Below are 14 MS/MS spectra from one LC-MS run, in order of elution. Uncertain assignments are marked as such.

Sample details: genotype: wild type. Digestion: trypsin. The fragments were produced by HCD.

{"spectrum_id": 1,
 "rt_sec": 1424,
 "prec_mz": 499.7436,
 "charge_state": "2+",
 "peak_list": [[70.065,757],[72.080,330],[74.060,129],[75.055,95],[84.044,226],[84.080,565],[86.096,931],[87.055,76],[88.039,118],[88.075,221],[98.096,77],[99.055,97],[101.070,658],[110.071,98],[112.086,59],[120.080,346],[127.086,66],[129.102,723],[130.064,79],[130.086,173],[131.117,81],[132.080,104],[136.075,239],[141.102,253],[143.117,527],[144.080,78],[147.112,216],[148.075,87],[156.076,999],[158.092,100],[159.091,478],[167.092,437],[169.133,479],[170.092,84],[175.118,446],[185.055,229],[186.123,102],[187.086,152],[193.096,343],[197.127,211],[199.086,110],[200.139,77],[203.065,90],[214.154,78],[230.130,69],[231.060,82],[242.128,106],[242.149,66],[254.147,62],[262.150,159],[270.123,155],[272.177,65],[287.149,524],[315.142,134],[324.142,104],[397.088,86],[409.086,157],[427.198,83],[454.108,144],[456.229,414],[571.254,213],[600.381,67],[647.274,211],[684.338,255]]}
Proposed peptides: no peptide assigned

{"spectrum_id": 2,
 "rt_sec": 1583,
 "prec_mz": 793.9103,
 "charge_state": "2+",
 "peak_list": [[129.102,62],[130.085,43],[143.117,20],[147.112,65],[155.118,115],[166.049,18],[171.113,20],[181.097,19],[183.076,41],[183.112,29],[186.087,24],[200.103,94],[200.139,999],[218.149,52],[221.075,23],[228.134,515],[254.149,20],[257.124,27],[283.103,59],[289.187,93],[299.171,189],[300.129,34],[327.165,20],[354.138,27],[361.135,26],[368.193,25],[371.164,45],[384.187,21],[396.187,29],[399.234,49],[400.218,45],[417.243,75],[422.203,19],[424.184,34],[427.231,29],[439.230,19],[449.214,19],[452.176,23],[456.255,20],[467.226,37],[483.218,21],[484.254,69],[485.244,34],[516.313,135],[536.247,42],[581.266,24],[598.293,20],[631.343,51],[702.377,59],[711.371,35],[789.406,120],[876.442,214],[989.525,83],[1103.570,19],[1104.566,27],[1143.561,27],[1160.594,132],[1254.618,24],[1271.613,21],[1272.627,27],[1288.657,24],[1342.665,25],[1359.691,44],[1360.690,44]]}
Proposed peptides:
#1 [+57.0215]-AVAQGNLSSADVQAAK (confidence 0.60)
Assignments: y1-H2O (129.10), y1-NH3 (130.09), internal VA-CO (143.12), y1 (147.11), internal VA (171.11), internal QG (186.09), internal AQ (200.10), a2 (200.14), y2 (218.15), b2 (228.13), internal AQG (257.12), y3 (289.19), b3 (299.17), internal QGN (300.13), internal SSAD (361.14), internal AQGN (371.16), y4-H2O (399.23), y4-NH3 (400.22), y4 (417.24), b4 (427.23), a5 (456.26), b5-NH3 (467.23), b5 (484.25), y5 (516.31), b6-NH3 (581.27), b6 (598.29), y6 (631.34), y7 (702.38), b7 (711.37), y8 (789.41), y9 (876.44), y10 (989.53), y11 (1103.57), y11 isotope (1104.57), y12-NH3 (1143.56), y12 (1160.59), y13-NH3 (1271.61), y13-NH3 isotope (1272.63), y13 (1288.66), y14-NH3 (1342.67), y14 (1359.69), y14 isotope (1360.69)

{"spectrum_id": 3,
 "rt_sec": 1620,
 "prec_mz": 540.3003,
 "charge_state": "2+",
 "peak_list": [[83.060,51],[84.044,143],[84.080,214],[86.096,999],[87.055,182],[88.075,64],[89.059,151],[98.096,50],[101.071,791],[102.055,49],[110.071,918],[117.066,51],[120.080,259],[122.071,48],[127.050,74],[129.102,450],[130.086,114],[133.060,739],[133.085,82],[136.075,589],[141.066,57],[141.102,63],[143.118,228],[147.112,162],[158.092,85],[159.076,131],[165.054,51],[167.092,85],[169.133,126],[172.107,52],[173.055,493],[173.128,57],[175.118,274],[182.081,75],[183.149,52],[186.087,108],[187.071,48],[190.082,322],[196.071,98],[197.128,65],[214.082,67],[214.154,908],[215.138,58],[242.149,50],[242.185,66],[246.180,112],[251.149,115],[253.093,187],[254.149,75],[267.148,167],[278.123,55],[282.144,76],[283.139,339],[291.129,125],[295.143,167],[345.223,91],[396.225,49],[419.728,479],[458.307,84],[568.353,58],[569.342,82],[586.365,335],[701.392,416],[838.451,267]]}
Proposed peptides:
#1 [+57.0215]-ALHDQLGLR (confidence 0.65)
Assignments: imm(Q-NH3) (84.04), imm(L/I) (86.10), a1 (101.07), imm(H) (110.07), y1-NH3 (158.09), y1 (175.12), a2 (214.15), b2 (242.15), internal LH (251.15), internal HD (253.09), y3 (345.22), y7++ (419.73), y4 (458.31), y5-NH3 (569.34), y5 (586.37), y6 (701.39), y7 (838.45)

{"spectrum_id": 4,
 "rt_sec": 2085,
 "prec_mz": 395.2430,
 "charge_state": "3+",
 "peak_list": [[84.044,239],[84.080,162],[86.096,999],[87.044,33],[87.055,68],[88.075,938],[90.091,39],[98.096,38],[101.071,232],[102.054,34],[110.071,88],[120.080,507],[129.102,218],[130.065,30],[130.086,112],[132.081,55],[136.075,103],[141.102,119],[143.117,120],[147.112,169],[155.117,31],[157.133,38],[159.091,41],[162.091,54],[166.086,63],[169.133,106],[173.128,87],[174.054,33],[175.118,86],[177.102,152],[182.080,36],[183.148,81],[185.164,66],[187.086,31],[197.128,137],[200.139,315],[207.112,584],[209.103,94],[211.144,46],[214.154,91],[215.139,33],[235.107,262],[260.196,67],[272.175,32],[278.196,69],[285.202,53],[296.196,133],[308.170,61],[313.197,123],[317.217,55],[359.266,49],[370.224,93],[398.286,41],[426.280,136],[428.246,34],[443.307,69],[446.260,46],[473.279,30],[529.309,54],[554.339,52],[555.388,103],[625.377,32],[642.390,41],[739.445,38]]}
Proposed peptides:
#1 [+57.0215]-RVLQALEGLK (confidence 0.65)
Assignments: imm(E-H2O) (84.04), imm(K-NH3) (84.08), imm(L/I) (86.10), imm(Q) (101.07), imm(E) (102.05), y1-H2O (129.10), y1-NH3 (130.09), y1 (147.11), y2 (260.20), a2 (285.20), b2 (313.20), y3 (317.22), a3 (398.29), b3 (426.28), y4-H2O (428.25), y4 (446.26), b4 (554.34), b5 (625.38)

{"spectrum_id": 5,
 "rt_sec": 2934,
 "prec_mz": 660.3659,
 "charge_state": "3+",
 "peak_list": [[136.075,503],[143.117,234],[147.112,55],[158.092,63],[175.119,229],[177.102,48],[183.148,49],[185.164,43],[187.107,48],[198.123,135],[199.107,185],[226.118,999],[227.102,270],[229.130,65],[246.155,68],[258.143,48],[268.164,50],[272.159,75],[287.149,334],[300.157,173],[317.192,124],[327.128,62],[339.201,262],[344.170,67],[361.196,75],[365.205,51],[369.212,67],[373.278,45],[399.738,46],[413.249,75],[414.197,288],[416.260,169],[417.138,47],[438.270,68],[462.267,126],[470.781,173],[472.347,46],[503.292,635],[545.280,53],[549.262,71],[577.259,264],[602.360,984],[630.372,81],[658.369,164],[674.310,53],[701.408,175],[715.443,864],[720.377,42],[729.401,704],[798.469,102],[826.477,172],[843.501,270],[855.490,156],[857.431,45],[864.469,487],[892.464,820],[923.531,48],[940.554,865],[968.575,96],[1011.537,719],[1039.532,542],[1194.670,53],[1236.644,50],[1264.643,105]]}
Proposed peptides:
#1 [+57.0215]-FRPSIAYFPQIVSVAAR (confidence 0.70)
Assignments: imm(Y) (136.08), y1-NH3 (158.09), y1 (175.12), a1 (177.10), internal VS (187.11), internal PQ-CO (198.12), internal PQ (226.12), y2-NH3 (229.13), y2 (246.16), internal SVA (258.14), internal SIA (272.16), y3 (317.19), internal PQI (339.20), b2-NH3 (344.17), b2 (361.20), b6++ (365.21), internal PSIA (369.21), y8-H2O++ (413.25), y4 (416.26), internal PQIV (438.27), y9-NH3++ (462.27), y9++ (470.78), y5 (503.29), b4 (545.28), y6 (602.36), a5 (630.37), b5 (658.37), a6 (701.41), y7 (715.44), b6 (729.40), y8-NH3 (826.48), y8 (843.50), a7 (864.47), b7 (892.46), y9-NH3 (923.53), y9 (940.55), a8 (1011.54), b8 (1039.53), a10 (1236.64), b10 (1264.64)

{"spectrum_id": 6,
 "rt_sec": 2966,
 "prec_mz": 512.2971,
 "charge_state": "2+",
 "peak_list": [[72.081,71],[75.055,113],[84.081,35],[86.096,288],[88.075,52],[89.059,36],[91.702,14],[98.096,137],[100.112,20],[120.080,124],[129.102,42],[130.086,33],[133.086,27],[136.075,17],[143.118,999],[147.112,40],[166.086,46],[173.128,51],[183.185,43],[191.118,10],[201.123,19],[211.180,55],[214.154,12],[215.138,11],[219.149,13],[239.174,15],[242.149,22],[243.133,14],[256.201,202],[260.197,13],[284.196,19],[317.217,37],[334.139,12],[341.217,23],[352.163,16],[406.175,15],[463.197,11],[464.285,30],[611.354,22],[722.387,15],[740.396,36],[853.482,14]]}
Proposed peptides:
#1 [+57.0215]-ILEFFGLK (confidence 0.75)
Assignments: imm(K-NH3) (84.08), imm(L/I) (86.10), imm(F) (120.08), y1-H2O (129.10), y1-NH3 (130.09), a1 (143.12), y1 (147.11), internal LE-CO (215.14), internal LE (243.13), a2 (256.20), y2 (260.20), b2 (284.20), y3 (317.22), internal FFG (352.16), y4 (464.29), y5 (611.35), y6-H2O (722.39), y6 (740.40), y7 (853.48)

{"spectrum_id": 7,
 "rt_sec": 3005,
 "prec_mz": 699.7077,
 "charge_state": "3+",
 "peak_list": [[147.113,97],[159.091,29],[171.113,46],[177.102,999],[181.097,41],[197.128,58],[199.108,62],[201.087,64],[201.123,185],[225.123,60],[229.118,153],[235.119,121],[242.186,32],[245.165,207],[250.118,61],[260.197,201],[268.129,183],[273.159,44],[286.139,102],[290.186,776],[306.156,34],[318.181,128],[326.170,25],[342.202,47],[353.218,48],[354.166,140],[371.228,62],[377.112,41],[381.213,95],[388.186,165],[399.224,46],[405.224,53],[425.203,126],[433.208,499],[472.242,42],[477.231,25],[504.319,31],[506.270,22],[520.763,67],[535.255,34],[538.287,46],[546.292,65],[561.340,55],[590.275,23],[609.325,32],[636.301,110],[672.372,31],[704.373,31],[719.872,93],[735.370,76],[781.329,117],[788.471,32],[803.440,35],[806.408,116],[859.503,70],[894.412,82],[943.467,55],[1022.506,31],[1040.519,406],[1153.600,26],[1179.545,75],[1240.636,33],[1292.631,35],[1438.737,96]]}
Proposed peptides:
#1 [+57.0215]-FIDLLPTSLPHAVTC[+57.0215]DIK (confidence 0.75)
Assignments: y1 (147.11), internal AV (171.11), a1 (177.10), internal PT-H2O (181.10), internal PT (199.11), internal SL (201.12), internal ID (229.12), internal PH (235.12), y2-H2O (242.19), y2 (260.20), y4++ (268.13), internal PTS (286.14), a2 (290.19), internal PHA (306.16), b2 (318.18), internal IDL (342.20), internal TC[+57.0215]D (377.11), internal LPTS (399.22), internal PHAV (405.22), b3 (433.21), internal PHAVT (506.27), y9++ (520.76), y4 (535.26), b4 (546.29), y5 (636.30), y13++ (719.87), y6 (735.37), y7 (806.41), y8 (943.47), y9-H2O (1022.51), y9 (1040.52), y10 (1153.60), y11 (1240.64), y13 (1438.74)

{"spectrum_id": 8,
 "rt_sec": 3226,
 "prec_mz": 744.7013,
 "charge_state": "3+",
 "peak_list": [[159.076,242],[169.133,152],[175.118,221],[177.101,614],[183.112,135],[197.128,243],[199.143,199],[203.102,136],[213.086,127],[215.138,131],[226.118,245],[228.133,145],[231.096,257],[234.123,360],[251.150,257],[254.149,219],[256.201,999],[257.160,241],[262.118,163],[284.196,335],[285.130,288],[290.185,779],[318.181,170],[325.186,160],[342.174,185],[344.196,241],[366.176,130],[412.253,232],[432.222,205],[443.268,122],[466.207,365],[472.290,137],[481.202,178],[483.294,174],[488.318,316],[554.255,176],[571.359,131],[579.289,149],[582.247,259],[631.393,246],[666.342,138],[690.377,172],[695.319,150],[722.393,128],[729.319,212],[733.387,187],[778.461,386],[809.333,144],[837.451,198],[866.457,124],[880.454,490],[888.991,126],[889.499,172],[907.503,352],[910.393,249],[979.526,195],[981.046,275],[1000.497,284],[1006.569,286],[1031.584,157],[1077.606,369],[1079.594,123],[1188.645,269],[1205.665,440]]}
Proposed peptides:
#1 SASYKPVFVTEITDDLHFY (confidence 0.90)
Assignments: b2 (159.08), b8-NH3++ (432.22), y3 (466.21), y4 (579.29), b7 (733.39), b8 (880.45), y7 (910.39), b9 (979.53)

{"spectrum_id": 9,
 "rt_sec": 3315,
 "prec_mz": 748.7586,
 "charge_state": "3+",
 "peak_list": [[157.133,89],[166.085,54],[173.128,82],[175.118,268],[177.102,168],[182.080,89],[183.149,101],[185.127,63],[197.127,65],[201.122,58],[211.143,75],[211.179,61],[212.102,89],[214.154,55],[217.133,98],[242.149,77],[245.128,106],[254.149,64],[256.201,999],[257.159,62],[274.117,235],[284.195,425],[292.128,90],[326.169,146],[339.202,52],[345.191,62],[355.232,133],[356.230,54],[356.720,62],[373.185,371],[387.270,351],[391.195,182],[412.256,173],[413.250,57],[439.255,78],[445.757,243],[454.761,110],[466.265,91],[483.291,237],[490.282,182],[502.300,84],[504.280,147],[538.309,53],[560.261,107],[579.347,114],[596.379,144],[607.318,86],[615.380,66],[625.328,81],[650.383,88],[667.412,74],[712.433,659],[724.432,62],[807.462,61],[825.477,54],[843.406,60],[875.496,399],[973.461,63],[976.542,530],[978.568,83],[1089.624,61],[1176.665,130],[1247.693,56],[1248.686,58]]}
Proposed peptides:
#1 [+57.0215]-LLAGALAGTTAASLTYPLDLVR (confidence 0.70)
Assignments: internal LA-CO (157.13), internal SL-CO (173.13), y1 (175.12), internal PL-CO (183.15), internal LA (185.13), internal SL (201.12), internal PL (211.14), internal LAG (242.15), a2 (256.20), y2-NH3 (257.16), b2 (284.20), internal PLD (326.17), b3 (355.23), y6++ (356.72), y3 (387.27), b4 (412.26), internal PLDL (439.26), b5 (483.29), y4 (502.30), b6 (596.38), y5 (615.38), b7 (667.41), y6 (712.43), b8 (724.43), b9-H2O (807.46), b9 (825.48), y7 (875.50), y8 (976.54), y9 (1089.62), y10 (1176.67), y11 (1247.69), y11 isotope (1248.69)

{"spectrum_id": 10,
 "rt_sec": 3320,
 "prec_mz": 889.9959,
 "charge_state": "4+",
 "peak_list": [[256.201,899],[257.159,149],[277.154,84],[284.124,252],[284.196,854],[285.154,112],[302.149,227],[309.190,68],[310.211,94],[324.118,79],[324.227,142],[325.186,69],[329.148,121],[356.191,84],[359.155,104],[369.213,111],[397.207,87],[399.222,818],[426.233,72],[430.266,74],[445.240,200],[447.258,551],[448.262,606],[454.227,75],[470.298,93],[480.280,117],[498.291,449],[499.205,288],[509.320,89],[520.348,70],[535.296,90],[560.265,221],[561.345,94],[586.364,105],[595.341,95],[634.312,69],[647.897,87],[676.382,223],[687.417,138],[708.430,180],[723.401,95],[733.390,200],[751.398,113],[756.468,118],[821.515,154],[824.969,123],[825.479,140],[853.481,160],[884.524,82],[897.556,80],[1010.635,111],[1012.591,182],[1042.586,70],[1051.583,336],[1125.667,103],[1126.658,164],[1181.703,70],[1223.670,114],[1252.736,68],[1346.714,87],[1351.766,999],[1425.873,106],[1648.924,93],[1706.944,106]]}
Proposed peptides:
#1 [+57.0215]-LLDVPILLTEQYPEGLGPTVPELGAQGIRPVSK (confidence 0.75)
Assignments: a2 (256.20), internal PEG (284.12), b2 (284.20), internal VPI (310.21), internal PIL (324.23), internal GLGP (325.19), internal TEQ (359.16), internal LGPT (369.21), internal PEGL (397.21), b3 (399.22), y4 (430.27), internal PEGLG (454.23), a4 (470.30), b4-H2O (480.28), b4 (498.29), y5 (586.36), b5 (595.34), y13++ (676.38), b6 (708.43), y7 (756.47), b7 (821.52), y16++ (824.97), y17++ (853.48), y8 (884.52), y10 (1012.59), y21-H2O++ (1042.59), y21++ (1051.58), y11 (1125.67), y13 (1351.77), y16 (1648.92)

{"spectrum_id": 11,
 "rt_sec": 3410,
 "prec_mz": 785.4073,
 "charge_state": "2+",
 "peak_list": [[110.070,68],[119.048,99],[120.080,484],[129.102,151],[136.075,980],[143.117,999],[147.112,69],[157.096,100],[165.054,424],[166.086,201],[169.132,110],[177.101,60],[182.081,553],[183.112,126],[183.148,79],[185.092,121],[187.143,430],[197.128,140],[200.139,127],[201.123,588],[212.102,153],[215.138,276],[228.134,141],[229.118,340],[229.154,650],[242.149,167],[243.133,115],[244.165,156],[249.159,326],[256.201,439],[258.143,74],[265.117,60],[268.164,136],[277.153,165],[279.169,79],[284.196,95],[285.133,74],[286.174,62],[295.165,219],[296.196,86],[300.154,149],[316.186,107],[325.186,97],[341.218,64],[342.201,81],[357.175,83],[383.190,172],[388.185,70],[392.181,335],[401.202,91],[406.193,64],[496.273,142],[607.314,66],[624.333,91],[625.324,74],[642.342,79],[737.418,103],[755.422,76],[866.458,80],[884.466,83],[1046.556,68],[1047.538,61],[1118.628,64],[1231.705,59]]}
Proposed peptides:
#1 TLADLQLEYLDLY (confidence 0.99)
Assignments: imm(Y) (136.08), y1 (182.08), a2 (187.14), b2-H2O (197.13), b2 (215.14), b3-H2O (268.16), y2-H2O (277.15), b3 (286.17), y2 (295.17), internal LAD (300.15), internal LDL (342.20), internal DLQ (357.18), b4-H2O (383.19), internal LEY-H2O (388.19), y3-H2O (392.18), b4 (401.20), internal LEY (406.19), b5-H2O (496.27), b6-H2O (624.33), b6-NH3 (625.32), b6 (642.34), b7-H2O (737.42), b7 (755.42), b8-H2O (866.46), b8 (884.47), b9 (1047.54)

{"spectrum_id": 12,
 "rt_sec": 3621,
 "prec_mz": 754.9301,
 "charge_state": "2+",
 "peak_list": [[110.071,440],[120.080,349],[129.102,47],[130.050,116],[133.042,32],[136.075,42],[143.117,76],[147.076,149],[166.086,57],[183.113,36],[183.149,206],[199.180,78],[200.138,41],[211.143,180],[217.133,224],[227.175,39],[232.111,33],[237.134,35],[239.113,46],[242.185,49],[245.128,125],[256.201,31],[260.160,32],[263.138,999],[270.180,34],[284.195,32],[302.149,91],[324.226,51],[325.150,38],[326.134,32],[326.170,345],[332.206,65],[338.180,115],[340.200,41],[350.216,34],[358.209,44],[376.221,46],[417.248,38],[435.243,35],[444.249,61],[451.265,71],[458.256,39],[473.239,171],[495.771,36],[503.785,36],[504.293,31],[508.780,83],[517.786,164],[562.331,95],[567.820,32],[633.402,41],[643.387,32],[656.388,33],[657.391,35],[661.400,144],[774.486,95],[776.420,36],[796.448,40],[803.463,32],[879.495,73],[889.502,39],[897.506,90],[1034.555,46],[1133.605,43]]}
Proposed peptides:
#1 FPLDPLITHVLPF (confidence 0.99)
Assignments: imm(H) (110.07), imm(F) (120.08), y1 (166.09), internal PL-CO (183.15), internal LI-CO (199.18), internal PL (211.14), a2 (217.13), internal LI (227.18), internal HV (237.13), internal TH (239.11), b2 (245.13), y2 (263.14), internal PLI (324.23), internal PLD (326.17), internal THV (338.18), b3-H2O (340.20), internal HVL (350.22), b3 (358.21), y3 (376.22), internal ITHV (451.27), b4 (473.24), b9-H2O++ (508.78), b9++ (517.79), internal PLITH (562.33), internal PLITHV (661.40), b7 (796.45), b8-H2O (879.50), b8 (897.51), b9 (1034.56)

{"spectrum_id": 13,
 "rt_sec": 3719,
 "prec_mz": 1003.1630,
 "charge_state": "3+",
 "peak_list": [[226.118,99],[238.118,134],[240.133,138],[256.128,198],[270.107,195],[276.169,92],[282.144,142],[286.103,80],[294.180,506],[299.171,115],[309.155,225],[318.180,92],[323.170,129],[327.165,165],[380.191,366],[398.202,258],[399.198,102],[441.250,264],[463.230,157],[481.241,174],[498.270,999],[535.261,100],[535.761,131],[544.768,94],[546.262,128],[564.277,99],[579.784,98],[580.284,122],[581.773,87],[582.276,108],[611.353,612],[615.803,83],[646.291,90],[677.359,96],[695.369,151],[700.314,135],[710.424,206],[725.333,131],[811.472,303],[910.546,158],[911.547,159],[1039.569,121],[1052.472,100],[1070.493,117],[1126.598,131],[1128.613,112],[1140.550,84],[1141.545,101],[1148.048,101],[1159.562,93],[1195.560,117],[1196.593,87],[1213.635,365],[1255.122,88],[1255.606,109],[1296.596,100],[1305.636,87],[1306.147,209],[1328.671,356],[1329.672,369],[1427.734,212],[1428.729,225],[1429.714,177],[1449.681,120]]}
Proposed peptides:
#1 TGPAATTLSDTAAAESLVDSSEVTVIGFFK, carrying a sodium ion in place of a proton (+21.982 Da) at an undetermined site (confidence 0.90)
Assignments: internal GPA (226.12), b3-H2O (238.12), internal PAA (240.13), b3 (256.13), y2-H2O (276.17), y2 (294.18), a4 (299.17), b4-H2O (309.16), internal IGF (318.18), b4 (327.17), b5-H2O (380.19), b5 (398.20), y3 (441.25), b6-H2O (481.24), y4 (498.27), y5 (611.35), b8-H2O (695.37), y6 (710.42), y7 (811.47), y8 (910.55), y8 isotope (911.55), y9 (1039.57), y10 (1126.60), b13-H2O (1140.55), b13-H2O isotope (1141.55), y22++ (1148.05), y11 (1213.64), y24++ (1255.12), y25++ (1305.64), y25++ isotope (1306.15), y12 (1328.67), y12 isotope (1329.67), y13 (1427.73), y13 isotope (1428.73)

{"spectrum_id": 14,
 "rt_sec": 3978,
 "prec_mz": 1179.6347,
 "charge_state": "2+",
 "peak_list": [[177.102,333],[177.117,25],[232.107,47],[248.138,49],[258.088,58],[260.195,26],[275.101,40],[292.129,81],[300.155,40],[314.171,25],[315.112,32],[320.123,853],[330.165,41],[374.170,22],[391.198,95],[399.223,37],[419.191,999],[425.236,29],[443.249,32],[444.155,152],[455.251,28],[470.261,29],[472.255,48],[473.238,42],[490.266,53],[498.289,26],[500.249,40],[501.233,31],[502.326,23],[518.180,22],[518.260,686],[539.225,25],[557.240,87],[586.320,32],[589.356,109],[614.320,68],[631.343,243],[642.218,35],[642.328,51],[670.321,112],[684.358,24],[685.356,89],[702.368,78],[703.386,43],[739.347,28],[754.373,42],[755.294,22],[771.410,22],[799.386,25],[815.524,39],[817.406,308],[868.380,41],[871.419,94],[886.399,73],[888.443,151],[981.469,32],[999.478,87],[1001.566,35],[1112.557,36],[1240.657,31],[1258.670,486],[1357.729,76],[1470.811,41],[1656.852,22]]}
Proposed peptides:
#1 [+57.0215]-FDVVLADALVPC[+57.0215]GELLSELLK (confidence 0.75)
Assignments: a1 (177.10), internal PC[+57.0215] (258.09), y2 (260.20), a2 (292.13), internal LAD (300.16), internal DVV (314.17), internal PC[+57.0215]G (315.11), b2 (320.12), internal LSE (330.17), a3 (391.20), internal VLAD (399.22), b3 (419.19), internal ELLS (443.25), internal PC[+57.0215]GE (444.16), a4 (490.27), b4-H2O (500.25), y4 (502.33), b4 (518.26), internal PC[+57.0215]GEL (557.24), y5 (589.36), b5 (631.34), internal PC[+57.0215]GELL (670.32), b6-H2O (684.36), b6 (702.37), b7-H2O (799.39), y7 (815.52), b7 (817.41), b8 (888.44), y11-H2O (1240.66), y11 (1258.67), y12 (1357.73), y13 (1470.81), b15 (1656.85)